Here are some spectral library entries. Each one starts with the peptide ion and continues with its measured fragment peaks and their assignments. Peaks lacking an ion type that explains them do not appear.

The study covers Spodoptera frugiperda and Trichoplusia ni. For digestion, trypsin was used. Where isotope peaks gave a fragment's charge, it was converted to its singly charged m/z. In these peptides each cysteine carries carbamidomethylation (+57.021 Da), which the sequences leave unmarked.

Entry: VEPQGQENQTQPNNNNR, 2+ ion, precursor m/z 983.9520
175.119 7 y1
198.124 6 int. PQ-28
201.124 7 a2
226.119 26 int. PQ
229.118 5 b2
283.140 7 int. PQG
289.162 6 y2
403.205 6 y3
411.199 12 int. PQGQ
517.249 5 y4
540.244 9 int. PQGQE
654.286 5 int. PQGQEN
711.316 12 y6-17
728.343 100 y6
839.377 7 y7-17
856.401 16 y7
957.449 21 y8
1085.509 10 y9
1182.524 4 y10-17
1199.551 19 y10
1328.591 14 y11
1496.649 7 y13-17
1513.674 23 y13
1721.759 13 y15-17
1738.786 23 y15
Confidence in the match: 0.99

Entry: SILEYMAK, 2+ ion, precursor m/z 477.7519
129.102 17 y1-18
130.086 9 y1-17
136.076 17 immonium Y
147.113 16 y1
173.128 100 a2
201.123 16 b2
218.150 15 y2
349.190 10 y3
406.196 15 int. LEY
512.253 13 y4
641.294 7 y5
754.378 16 y6
Confidence in the match: 0.99